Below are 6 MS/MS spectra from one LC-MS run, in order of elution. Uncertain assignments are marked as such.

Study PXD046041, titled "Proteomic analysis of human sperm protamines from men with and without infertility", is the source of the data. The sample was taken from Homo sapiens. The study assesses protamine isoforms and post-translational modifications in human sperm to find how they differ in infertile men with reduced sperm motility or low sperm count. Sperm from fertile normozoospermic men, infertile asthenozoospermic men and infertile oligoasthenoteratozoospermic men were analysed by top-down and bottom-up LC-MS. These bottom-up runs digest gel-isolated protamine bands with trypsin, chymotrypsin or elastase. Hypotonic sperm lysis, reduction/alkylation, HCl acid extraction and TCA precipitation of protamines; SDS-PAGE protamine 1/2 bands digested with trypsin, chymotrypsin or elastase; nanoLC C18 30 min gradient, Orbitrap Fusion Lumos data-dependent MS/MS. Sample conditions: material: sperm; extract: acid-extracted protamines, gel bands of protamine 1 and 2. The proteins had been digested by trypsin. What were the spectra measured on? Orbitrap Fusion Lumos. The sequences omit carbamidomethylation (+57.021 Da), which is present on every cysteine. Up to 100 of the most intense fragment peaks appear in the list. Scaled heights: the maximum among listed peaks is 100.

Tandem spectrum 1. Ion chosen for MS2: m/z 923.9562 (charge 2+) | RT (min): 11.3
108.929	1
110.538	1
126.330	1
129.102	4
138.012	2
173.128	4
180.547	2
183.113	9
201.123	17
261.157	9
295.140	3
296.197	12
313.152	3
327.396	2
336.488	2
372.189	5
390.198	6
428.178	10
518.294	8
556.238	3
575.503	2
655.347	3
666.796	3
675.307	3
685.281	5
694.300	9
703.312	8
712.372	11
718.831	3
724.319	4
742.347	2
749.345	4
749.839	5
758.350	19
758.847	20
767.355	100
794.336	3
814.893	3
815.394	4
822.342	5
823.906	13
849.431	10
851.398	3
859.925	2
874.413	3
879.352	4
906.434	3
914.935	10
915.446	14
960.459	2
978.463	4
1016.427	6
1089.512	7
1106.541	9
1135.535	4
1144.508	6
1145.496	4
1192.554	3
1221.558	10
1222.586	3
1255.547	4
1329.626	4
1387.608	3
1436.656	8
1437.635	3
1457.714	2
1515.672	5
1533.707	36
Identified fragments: 261.157 = y2 +NK, 390.198 = y3 +E, 518.294 = y4 +K, 655.347 = y5 +H, 712.372 = y6 +G, 849.431 = y7 +H, 978.463 = y8 +E, 1106.541 = y9 +Q, 1221.558 = y10 +D, 675.307 = y11++ +Q, 1436.656 = y12 +S, 718.831 = y12++, 1533.707 = y13 +P, 767.355 = y13++, 823.906 = y14++ +I, 874.413 = y15++ +T, 201.123 = b2 +VT, 1135.535 = b10, 1192.554 = b11 +G, 1329.626 = b12 +H, 1457.714 = b13 +K, 129.102 = y1-H2O, 372.189 = y3-H2O, 960.459 = y8-H2O, 1089.512 = y9-NH3, 666.796 = y11-NH3++, 1515.672 = y13-H2O, 758.350 = y13-H2O++, 758.847 = y13-NH3++, 814.893 = y14-H2O++, 815.394 = y14-NH3++, 183.113 = b2-H2O, 296.197 = b3-H2O, 173.128 = a2, 914.935 = prec-H2O++, 915.446 = prec-NH3++, 295.140 = PSQ-H2O internal, 313.152 = PSQ internal, 428.178 = PSQD internal, 556.238 = PSQDQ internal, 685.281 = PSQDQE internal
Rank 1: VTIPSQDQEHGHKENK
Conf.: 0.99
Lower-ranked matches: none close
Precursor error: +0.5 ppm; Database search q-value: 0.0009; Source protein: Semenogelin-2 (SEMG2, Q02383); Location: 450-465; Organism: Homo sapiens; Peptide ends: one end was not made by the enzyme; Order taken from the database: N15-K16

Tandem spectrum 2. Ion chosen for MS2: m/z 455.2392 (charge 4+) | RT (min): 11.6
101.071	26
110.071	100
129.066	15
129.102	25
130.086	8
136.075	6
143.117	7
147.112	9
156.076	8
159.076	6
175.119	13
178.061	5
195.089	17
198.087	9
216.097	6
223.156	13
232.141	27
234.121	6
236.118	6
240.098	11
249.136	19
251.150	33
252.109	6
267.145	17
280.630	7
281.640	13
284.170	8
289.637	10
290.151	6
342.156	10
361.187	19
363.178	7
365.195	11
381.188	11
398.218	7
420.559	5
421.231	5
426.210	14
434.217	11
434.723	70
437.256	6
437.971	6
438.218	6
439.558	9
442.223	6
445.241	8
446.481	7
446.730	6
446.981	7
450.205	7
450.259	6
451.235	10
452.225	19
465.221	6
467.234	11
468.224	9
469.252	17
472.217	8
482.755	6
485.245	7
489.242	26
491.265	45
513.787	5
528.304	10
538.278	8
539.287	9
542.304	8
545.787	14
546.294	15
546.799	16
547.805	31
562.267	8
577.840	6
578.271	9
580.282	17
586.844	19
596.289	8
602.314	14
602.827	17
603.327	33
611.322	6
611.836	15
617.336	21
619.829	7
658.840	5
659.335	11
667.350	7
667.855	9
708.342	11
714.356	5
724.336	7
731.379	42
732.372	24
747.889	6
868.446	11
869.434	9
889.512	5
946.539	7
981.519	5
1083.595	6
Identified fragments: 175.119 = y1 +R, 232.141 = y2 +G, 361.187 = y3 +E, 489.242 = y4 +Q, 617.336 = y5 +K, 731.379 = y6 +N, 868.446 = y7 +H, 434.723 = y7++, 290.151 = y7+++, 981.519 = y8 +L, 491.265 = y8++, 547.805 = y9++ +L, 611.836 = y10++ +Q, 747.889 = y13++ +GSQ, 267.145 = b2 +H[Oxidation]L, 381.188 = b4 +GG, 468.224 = b5 +S, 724.336 = b7 +QQ, 472.217 = y4-NH3, 236.118 = y4-H2O++, 714.356 = y6-NH3, 426.210 = y7-NH3++, 482.755 = y8-NH3++, 602.827 = y10-H2O++, 603.327 = y10-NH3++, 667.350 = y11-NH3++, 249.136 = b2-H2O, 363.178 = b4-H2O, 450.205 = b5-H2O, 578.271 = b6-H2O, 289.637 = b6-H2O++, 198.087 = SQ-H2O internal, 216.097 = SQ internal, 223.156 = LH-CO internal, 251.150 = LH internal, 252.109 = HN internal, 365.195 = LHN internal, 101.071 = immonium Q, 110.071 = immonium H, 667.855 = y11-NH3++ 13C
Rank 1: H[Oxidation]LGGSQQLLHNKQEGR
Conf.: 0.70
Lower-ranked matches: none close

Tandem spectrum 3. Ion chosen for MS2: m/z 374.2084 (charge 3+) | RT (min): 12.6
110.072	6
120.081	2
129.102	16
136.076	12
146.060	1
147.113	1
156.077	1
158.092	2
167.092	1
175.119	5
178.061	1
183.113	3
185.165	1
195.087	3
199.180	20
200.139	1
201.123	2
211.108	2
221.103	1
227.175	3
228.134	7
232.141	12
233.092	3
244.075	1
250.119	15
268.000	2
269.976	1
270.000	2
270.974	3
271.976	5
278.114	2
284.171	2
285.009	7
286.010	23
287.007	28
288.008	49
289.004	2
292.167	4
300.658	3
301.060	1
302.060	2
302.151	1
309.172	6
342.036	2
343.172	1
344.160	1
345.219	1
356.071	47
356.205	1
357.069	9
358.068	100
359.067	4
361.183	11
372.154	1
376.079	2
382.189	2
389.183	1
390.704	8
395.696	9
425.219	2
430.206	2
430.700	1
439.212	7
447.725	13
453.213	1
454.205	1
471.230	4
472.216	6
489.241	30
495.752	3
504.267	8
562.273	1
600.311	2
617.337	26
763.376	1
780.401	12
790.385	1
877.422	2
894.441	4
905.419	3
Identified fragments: 175.119 = y1 +R, 232.141 = y2 +G, 361.183 = y3 +E, 489.241 = y4 +Q, 617.337 = y5 +K, 309.172 = y5++, 780.401 = y6 +Y, 390.704 = y6++, 894.441 = y7 +N, 447.725 = y7++, 504.267 = y8++ +L, 227.175 = b2 +LL, 158.092 = y1-NH3, 343.172 = y3-H2O, 344.160 = y3-NH3, 471.230 = y4-H2O, 472.216 = y4-NH3, 600.311 = y5-NH3, 300.658 = y5-NH3++, 763.376 = y6-NH3, 382.189 = y6-NH3++, 877.422 = y7-NH3, 439.212 = y7-NH3++, 495.752 = y8-NH3++, 199.180 = a2, 136.076 = immonium Y
Rank 1: LLNYKQEGR
Conf.: 0.99
Lower-ranked matches: none close
Precursor error: -0.3 ppm; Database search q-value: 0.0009; Source protein: Semenogelin-2 (SEMG2, Q02383); Location: 106-114; Organism: Homo sapiens; Peptide ends: one end was not made by the enzyme; Order taken from the database: none

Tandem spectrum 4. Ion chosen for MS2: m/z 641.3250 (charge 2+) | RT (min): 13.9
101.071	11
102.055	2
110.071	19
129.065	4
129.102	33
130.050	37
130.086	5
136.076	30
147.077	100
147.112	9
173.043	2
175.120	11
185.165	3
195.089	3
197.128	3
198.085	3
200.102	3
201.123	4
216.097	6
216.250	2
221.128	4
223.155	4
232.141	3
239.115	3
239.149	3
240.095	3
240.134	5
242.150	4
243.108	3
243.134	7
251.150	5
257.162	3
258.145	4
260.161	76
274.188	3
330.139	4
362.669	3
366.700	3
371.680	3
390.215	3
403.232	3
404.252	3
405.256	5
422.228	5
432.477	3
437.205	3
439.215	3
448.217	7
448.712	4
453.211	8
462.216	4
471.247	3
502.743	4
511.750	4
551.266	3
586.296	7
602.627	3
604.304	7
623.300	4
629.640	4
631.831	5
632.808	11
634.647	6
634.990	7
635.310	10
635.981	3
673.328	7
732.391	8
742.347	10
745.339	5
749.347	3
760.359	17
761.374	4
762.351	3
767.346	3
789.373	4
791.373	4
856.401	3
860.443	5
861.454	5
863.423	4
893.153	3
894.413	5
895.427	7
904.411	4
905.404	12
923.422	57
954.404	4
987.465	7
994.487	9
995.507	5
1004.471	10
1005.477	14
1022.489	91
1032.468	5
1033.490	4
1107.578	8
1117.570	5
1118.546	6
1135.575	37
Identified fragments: 147.077 = y1 +Q, 260.161 = y2 +L, 257.162 = b2 +KQ, 586.296 = b6, 673.328 = b7 +S, 760.359 = b8 +S, 923.422 = b9 +Y, 462.216 = b9++, 1022.489 = b10 +V, 511.750 = b10++, 1135.575 = b11 +L, 129.065 = y1-H2O, 130.050 = y1-NH3, 242.150 = y2-H2O, 243.134 = y2-NH3, 894.413 = y8-NH3, 239.149 = b2-H2O, 240.134 = b2-NH3, 742.347 = b8-H2O, 371.680 = b8-H2O++, 905.404 = b9-H2O, 453.211 = b9-H2O++, 502.743 = b10-H2O++, 1117.570 = b11-H2O, 1118.546 = b11-NH3, 895.427 = a9, 1107.578 = a11, 632.808 = prec-NH3++, 198.085 = SQ-H2O internal, 216.097 = SQ internal, 243.108 = QGG internal, 330.139 = QGGS internal, 437.205 = SSYV internal, 101.071 = immonium Q, 136.076 = immonium Y
Rank 1: KQGGSQSSYVLQ
Conf.: 0.99
Lower-ranked matches: none close
Precursor error: -0.5 ppm; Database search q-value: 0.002; Source protein: Semenogelin-1 (SEMG1, P04279); Location: 186-197; Organism: Homo sapiens; Peptide ends: one end was not made by the enzyme; Order taken from the database: K1-Q2, G3-Q6

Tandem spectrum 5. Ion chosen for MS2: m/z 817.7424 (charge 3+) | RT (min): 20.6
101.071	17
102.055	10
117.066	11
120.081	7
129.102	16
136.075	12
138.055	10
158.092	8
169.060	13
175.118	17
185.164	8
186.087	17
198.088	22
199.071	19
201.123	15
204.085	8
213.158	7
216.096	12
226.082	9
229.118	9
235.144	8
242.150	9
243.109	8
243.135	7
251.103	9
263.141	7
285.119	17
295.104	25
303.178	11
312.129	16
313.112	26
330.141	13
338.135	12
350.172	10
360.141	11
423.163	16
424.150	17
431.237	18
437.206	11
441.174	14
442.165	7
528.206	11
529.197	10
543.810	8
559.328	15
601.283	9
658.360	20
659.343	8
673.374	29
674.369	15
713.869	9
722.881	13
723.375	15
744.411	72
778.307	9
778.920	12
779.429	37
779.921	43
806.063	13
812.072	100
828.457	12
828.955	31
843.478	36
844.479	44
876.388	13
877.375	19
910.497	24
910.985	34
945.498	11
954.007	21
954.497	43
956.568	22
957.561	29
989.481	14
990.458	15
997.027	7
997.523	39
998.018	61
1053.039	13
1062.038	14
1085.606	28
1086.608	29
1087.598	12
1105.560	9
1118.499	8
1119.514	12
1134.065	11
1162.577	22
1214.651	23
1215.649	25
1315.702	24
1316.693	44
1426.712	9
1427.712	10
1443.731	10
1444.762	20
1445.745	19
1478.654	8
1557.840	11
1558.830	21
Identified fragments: 175.118 = y1 +R, 303.178 = y2 +Q, 431.237 = y3 +Q, 559.328 = y4 +K, 673.374 = y5 +N, 744.411 = y6 +A, 843.478 = y7 +V, 956.568 = y8 +L, 1085.606 = y9 +E, 1214.651 = y10 +E, 1315.702 = y11 +T, 658.360 = y11++, 1444.762 = y12 +Q[Deamidated], 722.881 = y12++, 1557.840 = y13 +L, 779.429 = y13++, 828.955 = y14++ +V, 910.497 = y15++ +Y, 954.007 = y16++ +S, 997.523 = y17++ +S, 186.087 = b2 +QG, 243.109 = b3 +G, 330.141 = b4 +S, 1426.712 = y12-H2O, 1427.712 = y12-NH3, 713.869 = y12-H2O++, 945.498 = y16-NH3++, 1053.039 = y18-NH3++, 169.060 = b2-NH3, 226.082 = b3-NH3, 312.129 = b4-H2O, 313.112 = b4-NH3, 441.174 = b5-NH3, 528.206 = b6-NH3, 778.307 = b8-NH3, 876.388 = b9-H2O, 877.375 = b9-NH3, 989.481 = b10-H2O, 990.458 = b10-NH3, 1118.499 = b11-H2O, 1119.514 = b11-NH3, 1478.654 = b14-NH3, 101.071 = a1, 158.092 = a2, 812.072 = prec-NH3+++, 185.164 = VL-CO internal, 198.088 = SQ-H2O internal, 213.158 = VL internal, 216.096 = SQ internal, 235.144 = YV-CO internal, 243.135 = LQ[Deamidated] internal, 251.103 = SY internal, 263.141 = YV internal, 338.135 = SSY internal, 350.172 = SYV internal, 360.141 = Q[Deamidated]TE internal, 437.206 = SSYV internal, 102.055 = immonium E, 136.075 = immonium Y, 998.018 = y17++ 13C, 1086.608 = y9 13C, 1215.649 = y10 13C
Rank 1: QGGSQSSYVLQ[Deamidated]TEELVANKQQR
Conf.: 0.98
Lower-ranked matches: none close
Precursor error: +0.7 ppm; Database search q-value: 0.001; Source protein: Semenogelin-1 (SEMG1, P04279); Location: 187-208; Organism: Homo sapiens; Order taken from the database: Q1-G2

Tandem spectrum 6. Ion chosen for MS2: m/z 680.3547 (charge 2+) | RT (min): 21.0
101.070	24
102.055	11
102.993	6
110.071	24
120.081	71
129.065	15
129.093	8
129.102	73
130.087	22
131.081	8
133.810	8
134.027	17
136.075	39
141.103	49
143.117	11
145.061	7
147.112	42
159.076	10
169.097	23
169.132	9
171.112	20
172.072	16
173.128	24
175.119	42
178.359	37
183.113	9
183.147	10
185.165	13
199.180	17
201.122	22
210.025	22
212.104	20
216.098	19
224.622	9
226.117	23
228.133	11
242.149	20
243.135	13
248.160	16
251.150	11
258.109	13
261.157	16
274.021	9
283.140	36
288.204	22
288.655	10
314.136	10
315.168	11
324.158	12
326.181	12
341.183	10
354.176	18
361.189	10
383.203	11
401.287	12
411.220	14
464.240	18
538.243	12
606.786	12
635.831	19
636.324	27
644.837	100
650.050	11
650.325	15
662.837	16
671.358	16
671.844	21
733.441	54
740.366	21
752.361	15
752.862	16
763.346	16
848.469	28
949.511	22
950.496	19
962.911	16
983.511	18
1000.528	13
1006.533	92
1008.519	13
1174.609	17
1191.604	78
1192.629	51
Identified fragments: 175.119 = y1 +R, 288.204 = y2 +L, 401.287 = y3 +L, 733.441 = y6 +GFQ, 848.469 = y7 +N[Deamidated], 949.511 = y8 +T, 1006.533 = y9 +G, 1191.604 = y11 +GQ, 644.837 = y12++ +P, 169.097 = b2 +AP, 226.117 = b3 +G, 354.176 = b4 +Q, 635.831 = y12-H2O++, 636.324 = y12-NH3++, 141.103 = a2, 326.181 = a4, 671.358 = prec-H2O++, 671.844 = prec-NH3++, 283.140 = PGQ internal, 101.070 = immonium Q, 120.081 = immonium F
Rank 1: APGQGTN[Deamidated]GFQLLR
Conf.: 0.99
Lower-ranked matches: none close
Precursor error: +0.4 ppm; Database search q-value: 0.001; Order taken from the database: G8-Q10